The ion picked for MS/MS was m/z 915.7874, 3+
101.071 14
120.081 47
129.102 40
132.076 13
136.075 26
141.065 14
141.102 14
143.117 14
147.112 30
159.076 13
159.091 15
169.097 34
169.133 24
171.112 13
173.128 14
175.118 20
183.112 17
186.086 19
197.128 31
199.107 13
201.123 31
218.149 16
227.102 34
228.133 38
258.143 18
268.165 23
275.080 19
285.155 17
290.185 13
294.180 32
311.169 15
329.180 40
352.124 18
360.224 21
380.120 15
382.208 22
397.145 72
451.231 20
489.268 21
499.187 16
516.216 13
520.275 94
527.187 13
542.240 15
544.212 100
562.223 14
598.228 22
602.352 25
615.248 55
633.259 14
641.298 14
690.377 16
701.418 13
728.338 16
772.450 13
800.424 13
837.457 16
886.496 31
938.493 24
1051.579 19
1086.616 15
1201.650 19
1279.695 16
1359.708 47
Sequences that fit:
* (cam)-ENNFALPAVNC(cam)VGTDSINAVLEAAAK (low)
* E(cam)NNFALPAVNC(cam)VGTDSINAVLEAAAK (very low)
Neutral mass: 2744.340 Da
Peak identities (first sequence): 120.081 Imm-F; 129.102 y(1)-H2O; 147.112 y(1); 159.076 a(1); 201.123 y(2)-NH3; 218.149 y(2); 258.143 int VGT; 268.165 int PAV; 285.155 int AVN; 360.224 y(4); 382.208 int PAVN; 397.145 b(3)-H2O; 489.268 y(5); 542.240 int PAVNC(cam); 544.212 b(4)-H2O; 562.223 b(4); 602.352 y(6); 615.248 b(5)-H2O; 633.259 b(5); 701.418 y(7); 728.338 b(6)-H2O; 772.450 y(8); 886.496 y(9); 1086.616 y(11); 1201.650 y(12); 1359.708 y(14)

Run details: Proteins were proteolysed with trypsin. The peptide ions were fragmented by HCD; the mass spectrometer was Q Exactive HF.